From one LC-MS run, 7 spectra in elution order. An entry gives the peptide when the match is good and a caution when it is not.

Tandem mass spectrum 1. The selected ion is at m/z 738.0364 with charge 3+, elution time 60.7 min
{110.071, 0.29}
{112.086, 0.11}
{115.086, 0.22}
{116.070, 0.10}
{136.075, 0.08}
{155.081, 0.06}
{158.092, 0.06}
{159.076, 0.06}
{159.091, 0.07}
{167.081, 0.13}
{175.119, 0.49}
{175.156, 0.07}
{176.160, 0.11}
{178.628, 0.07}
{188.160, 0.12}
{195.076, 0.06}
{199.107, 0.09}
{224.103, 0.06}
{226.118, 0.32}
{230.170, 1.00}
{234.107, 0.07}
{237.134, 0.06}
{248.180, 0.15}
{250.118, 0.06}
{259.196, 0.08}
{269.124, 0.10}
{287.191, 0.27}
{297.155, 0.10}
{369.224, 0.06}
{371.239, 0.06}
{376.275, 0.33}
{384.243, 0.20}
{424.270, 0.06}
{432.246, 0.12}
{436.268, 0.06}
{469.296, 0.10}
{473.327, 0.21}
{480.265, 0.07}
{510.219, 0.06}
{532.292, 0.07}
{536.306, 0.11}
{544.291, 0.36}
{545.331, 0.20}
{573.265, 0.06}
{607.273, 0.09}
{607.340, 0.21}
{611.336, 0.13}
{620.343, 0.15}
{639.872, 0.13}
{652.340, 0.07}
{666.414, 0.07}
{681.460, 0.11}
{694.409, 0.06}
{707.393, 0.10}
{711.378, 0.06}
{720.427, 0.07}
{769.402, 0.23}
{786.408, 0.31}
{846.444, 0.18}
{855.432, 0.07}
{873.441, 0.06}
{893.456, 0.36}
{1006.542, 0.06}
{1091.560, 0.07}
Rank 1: (tmt)-GPPPEADLPRS(ph)PGNLTER
How sure: 0.90
Monoisotopic mass: 2211.0888 Da
Precursor error: -0.6 ppm
Matched intensity: 38%
Peaks accounted for:
175.119,y1+
786.408,y7+
287.191,b1+
384.243,b2+
707.393,b5+
893.456,b7+
1006.542,b8+
158.092,y1-NH3+
855.432,y8-H3PO4+
611.336,y11-H3PO4++
259.196,a1+
269.124,int. PGN
510.219,int. PPEAD
607.273,int. PPPEAD
112.086,imm(R-NH3)
230.170,intact tag

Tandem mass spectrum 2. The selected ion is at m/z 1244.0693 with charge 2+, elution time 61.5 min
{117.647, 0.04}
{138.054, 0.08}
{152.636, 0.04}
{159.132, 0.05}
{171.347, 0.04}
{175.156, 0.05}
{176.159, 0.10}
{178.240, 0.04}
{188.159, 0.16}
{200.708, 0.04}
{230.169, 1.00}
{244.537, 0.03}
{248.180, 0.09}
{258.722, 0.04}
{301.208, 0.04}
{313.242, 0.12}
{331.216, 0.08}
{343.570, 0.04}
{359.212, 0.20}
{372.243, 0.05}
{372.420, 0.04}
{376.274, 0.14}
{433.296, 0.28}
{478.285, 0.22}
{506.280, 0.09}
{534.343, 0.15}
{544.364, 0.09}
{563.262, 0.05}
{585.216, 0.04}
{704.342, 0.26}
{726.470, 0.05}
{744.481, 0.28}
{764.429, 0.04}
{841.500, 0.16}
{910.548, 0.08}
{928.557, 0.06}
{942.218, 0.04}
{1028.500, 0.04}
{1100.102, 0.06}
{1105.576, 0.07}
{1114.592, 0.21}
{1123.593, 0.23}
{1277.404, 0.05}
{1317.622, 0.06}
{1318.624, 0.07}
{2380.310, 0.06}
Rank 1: (tmt)-EFM(ox)DTTGERS(ph)PS(ph)PLTGK(tmt)
How sure: 0.45
Could also be: (tmt)-EFM(ox)DT(ph)TGERS(ph)PSPLTGK(tmt) (prob. 0.20); (tmt)-EFM(ox)DTT(ph)GERS(ph)PSPLTGK(tmt) (prob. 0.10); (tmt)-EFM(ox)DT(ph)TGERSPS(ph)PLTGK(tmt) (prob. 0.10); something else (prob. 0.15)
The fragments leave the site open.
Peaks accounted for, assuming the first:
376.274,y1+
433.296,y2+
534.343,y3+
744.481,y5+
359.212,b1+
506.280,b2+
726.470,y5-H2O+
910.548,y7-H3PO4+
704.342,b4-CH4SO+
331.216,a1+
478.285,a2+
230.169,intact tag

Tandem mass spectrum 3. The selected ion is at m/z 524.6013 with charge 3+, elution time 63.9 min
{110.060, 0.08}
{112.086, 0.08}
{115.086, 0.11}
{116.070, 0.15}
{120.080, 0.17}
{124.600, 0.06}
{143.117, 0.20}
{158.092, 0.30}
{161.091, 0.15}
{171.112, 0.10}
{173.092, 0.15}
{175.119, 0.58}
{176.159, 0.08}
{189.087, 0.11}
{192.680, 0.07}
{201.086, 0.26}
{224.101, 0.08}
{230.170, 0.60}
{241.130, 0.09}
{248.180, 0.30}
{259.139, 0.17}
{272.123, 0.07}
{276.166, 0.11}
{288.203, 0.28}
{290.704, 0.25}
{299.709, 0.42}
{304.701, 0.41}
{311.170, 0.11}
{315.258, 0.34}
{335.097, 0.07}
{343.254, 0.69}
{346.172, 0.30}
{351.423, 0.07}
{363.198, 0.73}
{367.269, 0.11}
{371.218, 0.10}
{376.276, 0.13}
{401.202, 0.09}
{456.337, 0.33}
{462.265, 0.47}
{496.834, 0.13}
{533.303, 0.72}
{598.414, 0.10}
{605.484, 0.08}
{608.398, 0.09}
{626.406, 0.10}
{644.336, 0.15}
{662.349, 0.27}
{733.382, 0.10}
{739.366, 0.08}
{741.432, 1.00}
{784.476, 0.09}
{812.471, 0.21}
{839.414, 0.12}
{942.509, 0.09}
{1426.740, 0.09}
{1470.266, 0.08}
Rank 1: (tmt)-LLS(ph)TDAEAVSTR
How sure: 0.50
Could also be: (tmt)-LLST(ph)DAEAVSTR (prob. 0.45)
The fragments leave the site open.
Peaks accounted for, assuming the first:
175.119,y1+
276.166,y2+
363.198,y3+
462.265,y4+
533.303,y5+
662.349,y6+
733.382,y7+
343.254,b1+
456.337,b2+
839.414,b5+
158.092,y1-NH3+
259.139,y2-NH3+
346.172,y3-NH3+
644.336,y6-H2O+
626.406,b4-H3PO4+
741.432,b5-H3PO4+
812.471,b6-H3PO4+
315.258,a1+
143.117,int. AV-CO
161.091,int. ST-CO
171.112,int. AV
173.092,int. AE-CO
189.087,int. ST
201.086,int. AE
272.123,int. AEA
112.086,imm(R-NH3)
230.170,intact tag

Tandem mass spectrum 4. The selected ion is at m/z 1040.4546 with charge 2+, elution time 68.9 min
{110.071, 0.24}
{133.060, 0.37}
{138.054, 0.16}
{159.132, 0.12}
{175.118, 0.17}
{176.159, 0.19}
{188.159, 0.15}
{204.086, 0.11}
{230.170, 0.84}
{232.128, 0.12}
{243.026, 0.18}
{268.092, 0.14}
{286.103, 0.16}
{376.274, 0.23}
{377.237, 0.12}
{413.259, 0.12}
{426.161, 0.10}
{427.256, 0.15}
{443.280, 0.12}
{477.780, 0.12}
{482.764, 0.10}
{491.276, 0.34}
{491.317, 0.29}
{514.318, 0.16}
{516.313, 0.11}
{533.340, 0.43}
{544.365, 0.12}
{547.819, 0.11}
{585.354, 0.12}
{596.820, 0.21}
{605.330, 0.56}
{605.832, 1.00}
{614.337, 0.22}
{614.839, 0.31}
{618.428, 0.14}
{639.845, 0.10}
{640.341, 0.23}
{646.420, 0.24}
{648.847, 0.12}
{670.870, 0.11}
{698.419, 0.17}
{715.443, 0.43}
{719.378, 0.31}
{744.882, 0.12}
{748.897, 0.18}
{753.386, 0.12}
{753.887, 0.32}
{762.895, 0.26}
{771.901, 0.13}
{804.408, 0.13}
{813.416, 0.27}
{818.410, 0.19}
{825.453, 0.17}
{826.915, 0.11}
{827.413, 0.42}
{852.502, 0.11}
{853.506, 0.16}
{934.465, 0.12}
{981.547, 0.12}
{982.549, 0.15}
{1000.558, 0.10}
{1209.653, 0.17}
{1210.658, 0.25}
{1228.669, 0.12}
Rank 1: (tmt)-FRIS(ph)HELDSASS(ph)EVN
How sure: 0.65
Could also be: (tmt)-FRIS(ph)HELDSAS(ph)SEVN (prob. 0.30)
The fragments leave the site open.
Peaks accounted for, assuming the first:
133.060,y1+
232.128,y2+
377.237,b1+
533.340,b2+
646.420,b3+
813.416,b4+
516.313,b2-NH3+
715.443,b4-H3PO4+
852.502,b5-H3PO4+
981.547,b6-H3PO4+
547.819,b7-H3PO4++
1209.653,b8-H3PO4+
605.330,b8-H3PO4++
648.847,b9-H3PO4++
618.428,a3+
110.071,imm(H)
230.170,intact tag
1210.658,b8-H3PO4+ iso1

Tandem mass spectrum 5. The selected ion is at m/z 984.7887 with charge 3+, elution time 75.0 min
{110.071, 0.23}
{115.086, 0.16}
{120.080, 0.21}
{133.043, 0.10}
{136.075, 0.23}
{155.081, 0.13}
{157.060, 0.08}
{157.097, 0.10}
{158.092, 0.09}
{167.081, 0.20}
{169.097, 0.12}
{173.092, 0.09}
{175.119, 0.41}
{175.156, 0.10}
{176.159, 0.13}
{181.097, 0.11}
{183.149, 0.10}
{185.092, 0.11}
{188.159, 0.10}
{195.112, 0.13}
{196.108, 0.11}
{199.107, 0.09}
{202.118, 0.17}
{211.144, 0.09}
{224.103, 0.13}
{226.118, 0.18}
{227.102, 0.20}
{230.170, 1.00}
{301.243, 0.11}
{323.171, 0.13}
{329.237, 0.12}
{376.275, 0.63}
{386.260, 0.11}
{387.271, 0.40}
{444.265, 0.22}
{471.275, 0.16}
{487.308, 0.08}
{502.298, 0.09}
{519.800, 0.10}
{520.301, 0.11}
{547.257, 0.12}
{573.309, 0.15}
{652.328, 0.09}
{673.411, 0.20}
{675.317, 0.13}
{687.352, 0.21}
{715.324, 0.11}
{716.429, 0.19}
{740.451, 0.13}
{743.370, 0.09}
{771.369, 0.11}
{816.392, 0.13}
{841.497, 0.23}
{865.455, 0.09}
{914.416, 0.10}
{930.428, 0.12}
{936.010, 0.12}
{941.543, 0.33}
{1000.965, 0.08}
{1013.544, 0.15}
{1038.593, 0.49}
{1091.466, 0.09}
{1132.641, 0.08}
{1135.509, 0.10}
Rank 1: (tmt)-VDENENC(cam)SSLGS(ph)PSEPPQTLDLVR
How sure: 0.40
Could also be: (tmt)-VDENENC(cam)S(ph)SLGSPSEPPQTLDLVR (prob. 0.25); (tmt)-VDENENC(cam)SS(ph)LGSPSEPPQTLDLVR (prob. 0.20); (tmt)-VDENENC(cam)SSLGSPS(ph)EPPQTLDLVR (prob. 0.10)
The fragments leave the site open.
Peaks accounted for, assuming the first:
175.119,y1+
387.271,y3+
502.298,y4+
716.429,y6+
941.543,y8+
471.275,y8++
1038.593,y9+
519.800,y9++
329.237,b1+
444.265,b2+
573.309,b3+
687.352,b4+
816.392,b5+
930.428,b6+
158.092,y1-NH3+
301.243,a1+
323.171,int. PPQ
652.328,int. PPQTLD
133.043,imm(C(cam))
230.170,intact tag
520.301,y9++ iso1

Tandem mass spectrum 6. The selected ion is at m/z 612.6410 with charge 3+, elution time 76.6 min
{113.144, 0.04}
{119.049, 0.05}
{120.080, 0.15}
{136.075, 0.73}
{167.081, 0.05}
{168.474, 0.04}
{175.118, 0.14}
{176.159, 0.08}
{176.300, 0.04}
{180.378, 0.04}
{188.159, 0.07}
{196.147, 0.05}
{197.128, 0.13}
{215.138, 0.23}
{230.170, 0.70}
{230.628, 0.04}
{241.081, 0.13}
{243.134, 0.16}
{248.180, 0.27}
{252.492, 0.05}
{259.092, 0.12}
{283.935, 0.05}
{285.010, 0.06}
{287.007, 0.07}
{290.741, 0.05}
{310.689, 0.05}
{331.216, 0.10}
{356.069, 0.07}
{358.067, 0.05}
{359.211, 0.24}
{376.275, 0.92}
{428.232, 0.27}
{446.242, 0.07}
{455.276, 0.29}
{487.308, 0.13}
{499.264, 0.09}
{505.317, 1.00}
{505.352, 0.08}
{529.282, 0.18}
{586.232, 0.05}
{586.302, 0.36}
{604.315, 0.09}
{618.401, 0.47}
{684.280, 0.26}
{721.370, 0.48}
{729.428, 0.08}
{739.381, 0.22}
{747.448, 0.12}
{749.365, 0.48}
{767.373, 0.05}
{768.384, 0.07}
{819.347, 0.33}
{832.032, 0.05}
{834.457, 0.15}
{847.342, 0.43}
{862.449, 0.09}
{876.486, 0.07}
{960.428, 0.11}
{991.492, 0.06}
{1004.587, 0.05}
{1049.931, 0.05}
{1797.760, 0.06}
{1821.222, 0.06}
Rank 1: (tmt)-EST(ph)GYLEELEK(tmt)
How sure: 0.85
Could also be: (tmt)-ES(ph)TGYLEELEK(tmt) (prob. 0.10)
The fragments leave the site open.
Monoisotopic mass: 1834.9007 Da
Precursor error: +0.2 ppm
Matched intensity: 69%
Peaks accounted for, assuming the first:
376.275,y1+
505.317,y2+
618.401,y3+
747.448,y4+
876.486,y5+
359.211,b1+
446.242,b2+
684.280,b4+
847.342,b5+
960.428,b6+
487.308,y2-H2O+
729.428,y4-H2O+
428.232,b2-H2O+
529.282,b3-H3PO4+
586.302,b4-H3PO4+
749.365,b5-H3PO4+
862.449,b6-H3PO4+
991.492,b7-H3PO4+
331.216,a1+
819.347,a5+
215.138,int. LE-CO
241.081,int. EE-H2O
243.134,int. LE
259.092,int. EE
136.075,imm(Y)
230.170,intact tag

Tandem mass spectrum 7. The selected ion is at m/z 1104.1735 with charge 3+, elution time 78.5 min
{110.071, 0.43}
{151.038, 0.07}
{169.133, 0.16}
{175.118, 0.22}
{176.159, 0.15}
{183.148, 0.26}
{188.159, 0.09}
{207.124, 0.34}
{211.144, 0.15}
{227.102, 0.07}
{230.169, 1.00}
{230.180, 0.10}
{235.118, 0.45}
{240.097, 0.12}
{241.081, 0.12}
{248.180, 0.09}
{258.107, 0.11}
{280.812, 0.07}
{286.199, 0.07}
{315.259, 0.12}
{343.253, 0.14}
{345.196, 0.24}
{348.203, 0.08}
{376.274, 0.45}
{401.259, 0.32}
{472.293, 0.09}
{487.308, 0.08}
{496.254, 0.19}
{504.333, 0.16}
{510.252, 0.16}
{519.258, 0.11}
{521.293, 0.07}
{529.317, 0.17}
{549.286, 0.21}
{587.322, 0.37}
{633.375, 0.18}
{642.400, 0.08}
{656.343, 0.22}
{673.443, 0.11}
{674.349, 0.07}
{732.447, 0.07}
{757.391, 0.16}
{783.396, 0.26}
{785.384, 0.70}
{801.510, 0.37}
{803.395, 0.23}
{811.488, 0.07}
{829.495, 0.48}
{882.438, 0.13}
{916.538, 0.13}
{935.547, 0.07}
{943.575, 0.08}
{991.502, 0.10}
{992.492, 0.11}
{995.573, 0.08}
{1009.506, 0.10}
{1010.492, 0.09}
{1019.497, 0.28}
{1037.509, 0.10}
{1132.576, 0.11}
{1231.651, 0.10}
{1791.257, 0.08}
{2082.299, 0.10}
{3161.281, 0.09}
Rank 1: (tmt)-IEDS(ph)EPHIPLIDDT(ph)DAEDDAPTK(tmt)R
How sure: 0.99
Monoisotopic mass: 3309.5097 Da
Precursor error: -3.3 ppm
Matched intensity: 42%
Peaks accounted for:
175.118,y1+
801.510,y5+
401.259,y5++
916.538,y6+
1231.651,y9+
343.253,b1+
472.293,b2+
587.322,b3+
656.343,b4-H3PO4+
785.384,b5-H3PO4+
882.438,b6-H3PO4+
1019.497,b7-H3PO4+
510.252,b7-H3PO4++
1132.576,b8-H3PO4+
315.259,a1+
348.203,int. PHI
110.071,imm(H)
230.169,intact tag

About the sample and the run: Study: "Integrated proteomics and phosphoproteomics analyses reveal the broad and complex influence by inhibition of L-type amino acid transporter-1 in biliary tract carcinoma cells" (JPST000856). Species of origin: Homo sapiens. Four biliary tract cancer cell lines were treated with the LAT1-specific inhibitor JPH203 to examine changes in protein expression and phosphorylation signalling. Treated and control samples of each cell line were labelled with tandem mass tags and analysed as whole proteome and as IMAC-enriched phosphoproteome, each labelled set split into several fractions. Conditions of this sample: strain: KKU-100; material: biliary tract cancer cells; extract: IMAC phosphopeptide enrichment. The enzyme used for digestion was trypsin. Instrument of acquisition: Q Exactive.